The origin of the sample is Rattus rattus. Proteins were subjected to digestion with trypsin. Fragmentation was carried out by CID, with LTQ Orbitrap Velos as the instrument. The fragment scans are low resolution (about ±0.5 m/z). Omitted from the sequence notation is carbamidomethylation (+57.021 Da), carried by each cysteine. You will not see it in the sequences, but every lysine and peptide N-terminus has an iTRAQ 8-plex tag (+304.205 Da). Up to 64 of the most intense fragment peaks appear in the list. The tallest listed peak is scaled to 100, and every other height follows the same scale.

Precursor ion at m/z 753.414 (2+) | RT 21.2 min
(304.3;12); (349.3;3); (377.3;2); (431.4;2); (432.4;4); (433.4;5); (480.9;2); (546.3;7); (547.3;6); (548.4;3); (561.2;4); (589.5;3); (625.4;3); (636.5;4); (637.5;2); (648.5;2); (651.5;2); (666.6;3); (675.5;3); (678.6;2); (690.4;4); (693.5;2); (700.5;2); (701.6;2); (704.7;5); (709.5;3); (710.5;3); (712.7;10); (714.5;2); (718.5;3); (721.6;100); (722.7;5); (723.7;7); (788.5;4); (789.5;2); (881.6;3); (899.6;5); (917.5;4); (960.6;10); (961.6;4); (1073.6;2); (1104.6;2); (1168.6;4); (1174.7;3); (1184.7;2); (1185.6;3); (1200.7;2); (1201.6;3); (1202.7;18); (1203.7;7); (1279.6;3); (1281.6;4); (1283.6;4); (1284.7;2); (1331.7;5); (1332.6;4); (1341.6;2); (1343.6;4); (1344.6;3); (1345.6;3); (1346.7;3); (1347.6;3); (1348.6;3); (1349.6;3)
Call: QRELEIEER (99%)
Modifications: only the fixed ones
Molecular formula: C56[13C]7H108N19[15N]O22
Calculated monoisotopic mass: 1504.8152 Da
Cleavages seen: 6 of 8
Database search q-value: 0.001
Source protein: Eukaryotic translation initiation factor 3 subunit A (Eif3a, Q1JU68)
Location: 860-868
Ions assigned:
- b7, 1202.7
- y2, 304.3
- b5, 960.6
- b7 isotope, 1203.7
- y4, 546.3
- b8, 1331.7
- y7-H2O, 899.6
- y7, 917.5
- b8 isotope, 1332.6
- b5 isotope, 961.6
- y6, 788.5
- a3, 690.4
- b7-NH3, 1185.6
- b3, 718.5
- y5, 675.5
- b2, 589.5
- y6 isotope, 789.5
- b7-H2O, 1184.7
- b3-H2O, 700.5